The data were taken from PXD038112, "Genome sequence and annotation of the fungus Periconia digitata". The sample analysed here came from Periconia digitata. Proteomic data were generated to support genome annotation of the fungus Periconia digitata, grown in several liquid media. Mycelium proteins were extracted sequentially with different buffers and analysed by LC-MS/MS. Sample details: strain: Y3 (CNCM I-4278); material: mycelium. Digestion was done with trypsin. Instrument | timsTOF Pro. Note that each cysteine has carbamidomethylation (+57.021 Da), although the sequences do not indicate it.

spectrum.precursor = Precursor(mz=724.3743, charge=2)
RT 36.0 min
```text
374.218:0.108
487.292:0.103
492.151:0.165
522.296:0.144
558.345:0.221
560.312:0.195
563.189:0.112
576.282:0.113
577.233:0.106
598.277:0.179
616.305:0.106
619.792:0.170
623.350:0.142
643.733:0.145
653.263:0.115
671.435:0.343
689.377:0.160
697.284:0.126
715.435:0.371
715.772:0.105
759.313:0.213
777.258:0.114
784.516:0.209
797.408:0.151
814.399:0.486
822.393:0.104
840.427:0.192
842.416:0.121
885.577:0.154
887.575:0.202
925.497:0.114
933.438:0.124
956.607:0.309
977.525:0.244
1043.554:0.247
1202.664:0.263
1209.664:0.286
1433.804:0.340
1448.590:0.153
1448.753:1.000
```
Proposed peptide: AMECATLIALAVGK
Posterior probability: 0.90
Molecular formula: C62H110N16O19S2
Calculated mass: 1446.7575 Da
Precursor error: -16.2 ppm
Protein match: TOG domain-containing protein (PDIGIT_LOCUS11610, A0A9W4XXU1)
Taxon: Periconia digitata
Neutral mass: 1446.734 Da
Residues whose order the peaks leave open: A1-M2, E3-C4, A9-K14
Fragment annotation:
* 671.435 = y7
* 956.607 = y10
* 558.345 = y6
* 759.313 = b7-H2O
* 784.516 = y8
* 492.151 = b4
* 885.577 = y9
* 623.350 = y12^2
* 563.189 = b5